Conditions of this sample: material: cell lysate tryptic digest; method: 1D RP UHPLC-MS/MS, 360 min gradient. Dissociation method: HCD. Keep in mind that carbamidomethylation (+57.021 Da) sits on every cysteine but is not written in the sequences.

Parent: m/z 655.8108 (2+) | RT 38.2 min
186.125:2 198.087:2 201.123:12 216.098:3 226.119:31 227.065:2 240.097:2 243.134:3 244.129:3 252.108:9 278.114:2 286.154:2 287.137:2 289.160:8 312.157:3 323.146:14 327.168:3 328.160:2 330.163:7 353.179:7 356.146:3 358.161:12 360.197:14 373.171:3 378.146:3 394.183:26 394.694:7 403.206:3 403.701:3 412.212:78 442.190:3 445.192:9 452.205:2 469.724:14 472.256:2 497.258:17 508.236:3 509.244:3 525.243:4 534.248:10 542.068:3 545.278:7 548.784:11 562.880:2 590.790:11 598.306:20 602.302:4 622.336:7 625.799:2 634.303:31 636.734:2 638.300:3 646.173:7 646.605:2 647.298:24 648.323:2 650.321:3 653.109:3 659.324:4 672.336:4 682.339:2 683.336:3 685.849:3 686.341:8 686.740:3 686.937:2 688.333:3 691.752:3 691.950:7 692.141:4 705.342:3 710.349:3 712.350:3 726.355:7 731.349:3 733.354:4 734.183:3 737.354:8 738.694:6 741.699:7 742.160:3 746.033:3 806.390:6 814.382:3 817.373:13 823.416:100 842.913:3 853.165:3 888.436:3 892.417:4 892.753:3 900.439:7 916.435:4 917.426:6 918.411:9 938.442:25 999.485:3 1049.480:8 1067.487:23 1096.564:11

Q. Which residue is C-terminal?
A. R = arginine.

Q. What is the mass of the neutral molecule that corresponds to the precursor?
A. 1309.607 Da, where the mass equals 2 times (m/z − 1.00728).

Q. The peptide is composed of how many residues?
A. Residues: 11.

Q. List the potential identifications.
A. [Carbamyl]-SLEDPQTHANR - confident

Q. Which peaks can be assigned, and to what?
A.
- 289.16: y2 +NR
- 360.20: y3 +A
- 497.26: y4 +H
- 598.31: y5 +T
- 726.36: y6 +Q
- 823.42: y7 +P
- 412.21: y7(2+)
- 938.44: y8 +D
- 469.72: y8(2+)
- 1067.49: y9 +E
- 534.25: y9(2+)
- 590.79: y10(2+) +L
- 244.13: b2 +[Carbamyl]-SL
- 373.17: b3 +E
- 806.39: y7-NH3
- 403.21: y7-H2O(2+)
- 403.70: y7-NH3(2+)
- 1049.48: y9-H2O
- 525.24: y9-H2O(2+)
- 226.12: b2-H2O
- 647.30: prec-NH3(2+)
- 243.13: int LE
- 323.15: int HAN
- 327.17: int PQT
- 358.16: int LED
- 442.19: int DPQT

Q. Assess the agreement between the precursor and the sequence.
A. Taking 655.8078 as the calculated m/z, the error equals +4.5 ppm.

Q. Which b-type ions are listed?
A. b2 and b3.

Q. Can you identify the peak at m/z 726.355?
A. Ion y6 is the peak at m/z 726.355: the last 6 residues (QTHANR), charge 1+.

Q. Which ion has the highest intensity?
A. The ion y7 gives the peak at m/z 823.416; it corresponds to the last 7 residues (PQTHANR), charge 1+.